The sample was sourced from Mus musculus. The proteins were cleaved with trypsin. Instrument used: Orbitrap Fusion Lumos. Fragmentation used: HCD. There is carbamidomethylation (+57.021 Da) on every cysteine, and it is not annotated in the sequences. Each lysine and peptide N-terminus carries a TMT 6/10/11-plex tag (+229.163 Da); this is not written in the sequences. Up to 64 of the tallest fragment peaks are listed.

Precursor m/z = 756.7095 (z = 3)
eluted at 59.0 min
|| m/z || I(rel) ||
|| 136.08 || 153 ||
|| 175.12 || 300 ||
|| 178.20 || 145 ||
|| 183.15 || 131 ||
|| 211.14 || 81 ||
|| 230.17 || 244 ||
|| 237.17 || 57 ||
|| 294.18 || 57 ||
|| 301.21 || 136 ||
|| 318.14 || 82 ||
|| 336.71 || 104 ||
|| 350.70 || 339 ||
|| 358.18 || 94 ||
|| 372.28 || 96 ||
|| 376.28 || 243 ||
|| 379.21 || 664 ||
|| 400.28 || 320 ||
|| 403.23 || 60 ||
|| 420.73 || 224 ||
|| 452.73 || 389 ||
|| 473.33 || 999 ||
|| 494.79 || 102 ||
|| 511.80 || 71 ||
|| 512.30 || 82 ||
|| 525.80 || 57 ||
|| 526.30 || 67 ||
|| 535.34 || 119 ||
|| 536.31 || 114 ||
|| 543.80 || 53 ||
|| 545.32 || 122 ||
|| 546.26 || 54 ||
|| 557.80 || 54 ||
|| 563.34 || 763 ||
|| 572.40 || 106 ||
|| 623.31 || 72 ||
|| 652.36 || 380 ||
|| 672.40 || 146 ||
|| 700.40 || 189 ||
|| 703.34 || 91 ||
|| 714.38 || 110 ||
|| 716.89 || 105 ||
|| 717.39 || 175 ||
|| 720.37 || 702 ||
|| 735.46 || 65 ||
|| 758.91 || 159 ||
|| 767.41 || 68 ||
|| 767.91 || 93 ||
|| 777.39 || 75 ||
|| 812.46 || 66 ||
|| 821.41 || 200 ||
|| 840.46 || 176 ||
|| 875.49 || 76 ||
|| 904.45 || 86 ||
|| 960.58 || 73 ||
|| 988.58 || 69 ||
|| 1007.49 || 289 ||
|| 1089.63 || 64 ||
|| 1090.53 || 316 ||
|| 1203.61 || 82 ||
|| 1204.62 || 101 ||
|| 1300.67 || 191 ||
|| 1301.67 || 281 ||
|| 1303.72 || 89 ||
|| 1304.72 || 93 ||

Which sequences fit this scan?
AVYHGM(+15.99)PLM(+15.99)WTPGYLDR
Assignment confidence: 99%

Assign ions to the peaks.
Y immonium: 136.08
y1: 175.12
PL-CO internal: 183.15
PL internal: 211.14
cleaved tag: 230.17
b1: 301.21
PGY internal: 318.14
b4^2: 350.70
M(+15.99)PL internal: 358.18
a2: 372.28
b5^2: 379.21
b2: 400.28
y3: 403.23
b6^2: 452.73
a3: 535.34
PGYLD internal: 546.26
b8^2: 557.80
b3: 563.34
y5: 623.31
a4: 672.40
b4: 700.40
y6-NH3: 703.34
y6: 720.37
y7: 821.41
b6-CH4SO: 840.46
b6: 904.45
y8: 1007.49
y9-CH4SO: 1090.53
y10-CH4SO: 1203.61
y10-CH4SO iso1: 1204.62
y11-CH4SO: 1300.67
y11-CH4SO iso1: 1301.67

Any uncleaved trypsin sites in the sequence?
None were missed.